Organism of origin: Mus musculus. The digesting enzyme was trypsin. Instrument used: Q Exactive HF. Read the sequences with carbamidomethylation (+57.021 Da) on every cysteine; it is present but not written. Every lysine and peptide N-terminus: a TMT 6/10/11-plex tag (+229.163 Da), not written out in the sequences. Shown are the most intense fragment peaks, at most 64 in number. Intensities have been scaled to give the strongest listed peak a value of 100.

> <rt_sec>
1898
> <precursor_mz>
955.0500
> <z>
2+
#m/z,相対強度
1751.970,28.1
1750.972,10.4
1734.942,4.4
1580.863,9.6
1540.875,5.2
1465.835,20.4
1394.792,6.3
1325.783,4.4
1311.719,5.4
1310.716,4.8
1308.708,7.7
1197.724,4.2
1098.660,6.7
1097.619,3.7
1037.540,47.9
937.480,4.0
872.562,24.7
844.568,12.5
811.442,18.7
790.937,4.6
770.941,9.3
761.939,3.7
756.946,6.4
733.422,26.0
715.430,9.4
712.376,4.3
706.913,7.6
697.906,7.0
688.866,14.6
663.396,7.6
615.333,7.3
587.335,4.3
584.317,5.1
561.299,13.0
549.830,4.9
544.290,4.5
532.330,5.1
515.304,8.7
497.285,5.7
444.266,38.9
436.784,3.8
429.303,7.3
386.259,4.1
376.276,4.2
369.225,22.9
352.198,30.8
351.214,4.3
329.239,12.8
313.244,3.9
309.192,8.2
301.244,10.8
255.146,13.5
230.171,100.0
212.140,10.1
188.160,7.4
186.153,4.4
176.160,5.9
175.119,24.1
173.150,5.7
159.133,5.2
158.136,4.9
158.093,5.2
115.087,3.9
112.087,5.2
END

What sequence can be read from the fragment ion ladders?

For precursor m/z 955.0500 and charge 2+: neutral mass 1908.085 Da.

y ions, from the C-terminus, starting at water plus a proton (19.018):
y1 175.119: +156.101 = R
y3 369.225: +194.106 = possibly P + P
y4 497.285: +128.060 = Q
y5 584.317: +87.032 = S
y6 712.376: +128.059 = Q
y7 811.442: +99.066 = V
y9 1037.540: +226.098 = possibly E + P
y10 1394.792: +357.252 = K(+229.16)
y11 1465.835: +71.043 = A
y12 1580.863: +115.028 = D
Final y -> MH+: 328.23 = V with the terminal +229.16

Reading from the N-terminal end, the b series starts at a proton (1.007):
b1 329.239: +328.232 = V with the terminal +229.16
b2 444.266: +115.027 = D
b3 515.304: +71.038 = A
b4 872.562: +357.258 = K(+229.16)
b6 1098.660: +226.098 = possibly E + P
b7 1197.724: +99.064 = V
b8 1325.783: +128.059 = Q
b10 1540.875: +215.092 = possibly N + T, or Q + S
From the last b ion up to MH+ less water: 350.21 = a stretch that the mass alone does not identify

Result: VDAK(226.098 Da)VQSQ(194.106 Da)R, incomplete where a mass is shown.

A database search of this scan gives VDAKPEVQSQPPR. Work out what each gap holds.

Gap 226.098 -> PE (226.095)
Gap 194.106 -> PP (194.106)
The peptide's calculated mass is 1908.083 Da.

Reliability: 99%
Annotation:
175.119,y1
369.225,y3
497.285,y4
584.317,y5
712.376,y6
811.442,y7
1037.540,y9
1394.792,y10
697.906,y10²⁺
1465.835,y11
733.422,y11²⁺
1580.863,y12
790.937,y12²⁺
329.239,b1
444.266,b2
515.304,b3
872.562,b4
1098.660,b6
549.830,b6²⁺
1197.724,b7
1325.783,b8
663.396,b8²⁺
706.913,b9²⁺
1540.875,b10
770.941,b10²⁺
158.093,y1-NH3
255.146,y2-NH3
351.214,y3-H2O
352.198,y3-NH3
761.939,b10-H2O²⁺
301.244,a1
844.568,a4
429.303,internal-AK
112.087,immonium R-NH3
230.171,tag ion